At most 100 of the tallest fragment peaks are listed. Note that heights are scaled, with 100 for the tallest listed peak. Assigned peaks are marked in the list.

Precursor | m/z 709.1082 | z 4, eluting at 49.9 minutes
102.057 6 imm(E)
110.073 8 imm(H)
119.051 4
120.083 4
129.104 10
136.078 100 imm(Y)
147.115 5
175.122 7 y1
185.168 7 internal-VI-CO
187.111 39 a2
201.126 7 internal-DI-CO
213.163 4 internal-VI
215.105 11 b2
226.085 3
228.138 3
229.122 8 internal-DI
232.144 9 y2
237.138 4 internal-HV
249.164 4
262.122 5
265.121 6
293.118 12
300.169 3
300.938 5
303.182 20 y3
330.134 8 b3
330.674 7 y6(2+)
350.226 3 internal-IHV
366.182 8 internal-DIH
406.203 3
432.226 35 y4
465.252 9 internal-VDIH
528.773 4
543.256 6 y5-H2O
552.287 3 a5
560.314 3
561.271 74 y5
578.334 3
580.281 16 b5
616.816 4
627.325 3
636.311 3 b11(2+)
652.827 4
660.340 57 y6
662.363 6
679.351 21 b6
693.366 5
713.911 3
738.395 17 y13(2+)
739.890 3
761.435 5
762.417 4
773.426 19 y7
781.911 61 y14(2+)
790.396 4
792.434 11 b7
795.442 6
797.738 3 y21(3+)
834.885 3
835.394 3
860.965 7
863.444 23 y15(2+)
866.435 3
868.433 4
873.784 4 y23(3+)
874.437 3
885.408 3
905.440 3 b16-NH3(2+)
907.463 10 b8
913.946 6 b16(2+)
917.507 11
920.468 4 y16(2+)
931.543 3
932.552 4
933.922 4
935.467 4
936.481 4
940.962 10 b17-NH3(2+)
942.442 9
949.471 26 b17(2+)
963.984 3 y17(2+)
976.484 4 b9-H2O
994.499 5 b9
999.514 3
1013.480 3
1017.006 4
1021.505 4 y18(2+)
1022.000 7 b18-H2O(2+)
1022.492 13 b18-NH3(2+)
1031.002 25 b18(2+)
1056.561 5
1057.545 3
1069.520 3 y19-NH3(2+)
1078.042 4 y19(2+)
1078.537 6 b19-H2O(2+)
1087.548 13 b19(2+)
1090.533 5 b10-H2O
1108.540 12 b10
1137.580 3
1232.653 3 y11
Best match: DVDIHVIDSNYSSRPQAYLVEEAGR
Confidence in the match: 0.99
Mods: none | Elemental formula: C122H189N35O43 | Backbone bonds with an ion: 21 of 24 | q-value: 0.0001 | Observed mass: 2832.404 Da | Order taken from the database: D1-V2, S13-R14, P15-Q16

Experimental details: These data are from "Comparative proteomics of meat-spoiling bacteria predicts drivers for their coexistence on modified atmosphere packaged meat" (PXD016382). Experimental condition: material: bacterial cells; medium: meat simulation medium; time: exponential growth phase. Proteins were cut into peptides with trypsin. Mass spectrometer Q Exactive HF-X, fragmentation HCD.